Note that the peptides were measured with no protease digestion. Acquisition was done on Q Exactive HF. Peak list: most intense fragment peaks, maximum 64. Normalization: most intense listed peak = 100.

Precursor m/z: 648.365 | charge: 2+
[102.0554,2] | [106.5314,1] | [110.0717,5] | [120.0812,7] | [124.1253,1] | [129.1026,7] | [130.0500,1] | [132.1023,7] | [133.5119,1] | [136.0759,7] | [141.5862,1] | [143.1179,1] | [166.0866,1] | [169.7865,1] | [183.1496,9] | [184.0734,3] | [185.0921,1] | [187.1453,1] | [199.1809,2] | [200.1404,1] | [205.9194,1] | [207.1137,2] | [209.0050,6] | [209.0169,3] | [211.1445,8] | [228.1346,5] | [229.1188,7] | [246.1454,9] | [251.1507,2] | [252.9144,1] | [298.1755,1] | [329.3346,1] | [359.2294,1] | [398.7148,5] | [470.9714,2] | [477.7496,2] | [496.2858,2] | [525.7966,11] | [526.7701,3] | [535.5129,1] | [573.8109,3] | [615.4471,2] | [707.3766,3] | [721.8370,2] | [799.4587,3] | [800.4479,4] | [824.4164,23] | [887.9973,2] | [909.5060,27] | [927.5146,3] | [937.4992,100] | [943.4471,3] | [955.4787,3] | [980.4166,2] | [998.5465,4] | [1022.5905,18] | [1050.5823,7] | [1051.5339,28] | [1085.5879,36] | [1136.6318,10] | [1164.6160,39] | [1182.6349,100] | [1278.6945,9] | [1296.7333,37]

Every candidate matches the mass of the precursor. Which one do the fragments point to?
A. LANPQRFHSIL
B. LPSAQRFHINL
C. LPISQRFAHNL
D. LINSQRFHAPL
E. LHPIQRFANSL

Selected: B, LPSAQRFHINL.

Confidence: very strong, 99%
Ion assignments: 132.1023 is y1, 246.1454 is y2, 359.2294 is y3, 496.2858 is y4, 799.4587 is y6, 927.5146 is y7, 998.5465 is y8, 1085.5879 is y9, 1182.6349 is y10, 211.1445 is b2, 298.1755 is b3, 800.4479 is b7, 937.4992 is b8, 1050.5823 is b9, 525.7966 is b9 2+, 1164.6160 is b10, 228.1346 is y2-H2O, 229.1188 is y2-NH3, 573.8109 is b10-H2O 2+, 183.1496 is a2, 909.5060 is a8, 1022.5905 is a9, 1136.6318 is a10, 185.0921 is internal PS, 251.1507 is internal HI, 110.0717 is Imm-H, 120.0812 is Imm-F